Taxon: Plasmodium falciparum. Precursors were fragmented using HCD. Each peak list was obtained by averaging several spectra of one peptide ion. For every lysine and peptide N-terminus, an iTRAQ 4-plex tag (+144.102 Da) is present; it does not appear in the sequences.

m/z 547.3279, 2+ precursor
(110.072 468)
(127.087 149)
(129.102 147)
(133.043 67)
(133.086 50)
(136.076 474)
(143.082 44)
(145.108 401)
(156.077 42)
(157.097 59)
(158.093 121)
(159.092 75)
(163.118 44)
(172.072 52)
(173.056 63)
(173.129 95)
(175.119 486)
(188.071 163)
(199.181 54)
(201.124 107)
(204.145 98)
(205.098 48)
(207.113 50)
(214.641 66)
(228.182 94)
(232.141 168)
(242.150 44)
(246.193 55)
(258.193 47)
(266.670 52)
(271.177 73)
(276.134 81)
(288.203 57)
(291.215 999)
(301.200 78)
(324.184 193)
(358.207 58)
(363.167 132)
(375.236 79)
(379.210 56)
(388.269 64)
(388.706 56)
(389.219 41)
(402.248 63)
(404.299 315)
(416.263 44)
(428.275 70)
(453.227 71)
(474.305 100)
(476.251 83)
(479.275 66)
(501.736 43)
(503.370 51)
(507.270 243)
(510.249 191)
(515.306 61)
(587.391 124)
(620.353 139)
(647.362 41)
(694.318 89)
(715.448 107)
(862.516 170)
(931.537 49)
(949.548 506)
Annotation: 175.119 -> y(1)+ +R, 288.203 -> y(2)+ +L, 375.236 -> y(3)+ +S, 474.305 -> y(4)+ +V, 587.391 -> y(5)+ +L, 715.448 -> y(6)+ +Q, 862.516 -> y(7)+ +F, 232.141 -> b(1)+ +S, 379.210 -> b(2)+ +F, 507.270 -> b(3)+ +Q, 620.353 -> b(4)+ +L, 158.093 -> y(1)-NH3+, 271.177 -> y(2)-NH3+, 358.207 -> y(3)-NH3+, 204.145 -> a(1)+, 479.275 -> a(3)+, 389.219 -> internal-FQL, 145.108 -> tag ion
Ranked matches:
1) SFQLVSLR | 0.99
Mods: only the fixed ones
Chemical formula: C47[13C]3H84N13[15N]O13
Monoisotopic mass: 1092.6413 Da
Stretches of unproven order: none